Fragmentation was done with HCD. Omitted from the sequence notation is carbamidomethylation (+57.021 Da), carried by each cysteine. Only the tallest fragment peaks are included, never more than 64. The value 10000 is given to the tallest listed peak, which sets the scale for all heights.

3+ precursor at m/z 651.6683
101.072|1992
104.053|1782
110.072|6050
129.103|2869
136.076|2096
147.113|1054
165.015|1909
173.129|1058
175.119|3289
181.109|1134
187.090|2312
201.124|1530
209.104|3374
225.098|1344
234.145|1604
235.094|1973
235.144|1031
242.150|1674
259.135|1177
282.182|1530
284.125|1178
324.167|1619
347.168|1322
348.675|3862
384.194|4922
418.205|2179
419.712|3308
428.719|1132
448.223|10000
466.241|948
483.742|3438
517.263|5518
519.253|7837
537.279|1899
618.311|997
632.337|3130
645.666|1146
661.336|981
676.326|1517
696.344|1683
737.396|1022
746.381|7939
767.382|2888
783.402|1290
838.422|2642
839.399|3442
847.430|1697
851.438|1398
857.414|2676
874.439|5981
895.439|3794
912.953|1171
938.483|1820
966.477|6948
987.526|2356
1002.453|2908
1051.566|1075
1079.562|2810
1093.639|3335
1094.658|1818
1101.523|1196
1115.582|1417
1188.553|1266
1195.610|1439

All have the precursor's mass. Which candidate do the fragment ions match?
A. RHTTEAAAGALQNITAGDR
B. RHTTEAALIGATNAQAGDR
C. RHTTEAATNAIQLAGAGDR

Best fit: A
Matching b and y ions: 21 for A, 8 for B and 7 for C.

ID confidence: 99%
Explained peaks:
175.119,y(1) +R
347.168,y(3) +GD
418.205,y(4) +A
519.253,y(5) +T
632.337,y(6) +I
746.381,y(7) +N
874.439,y(8) +Q
987.526,y(9) +L
1115.582,y(11) +GA
696.344,b(6)
348.675,b(6)++
767.382,b(7) +A
384.194,b(7)++
838.422,b(8) +A
419.712,b(8)++
895.439,b(9) +G
448.223,b(9)++
966.477,b(10) +A
483.742,b(10)++
1079.562,b(11) +L
661.336,b(13)++ +QN
857.414,y(8)-NH3
428.719,y(8)-H2O++
938.483,a(10)
1051.566,a(11)
645.666,precursor-H2O+++
242.150,internal LQ
101.072,imm(Q)
110.072,imm(H)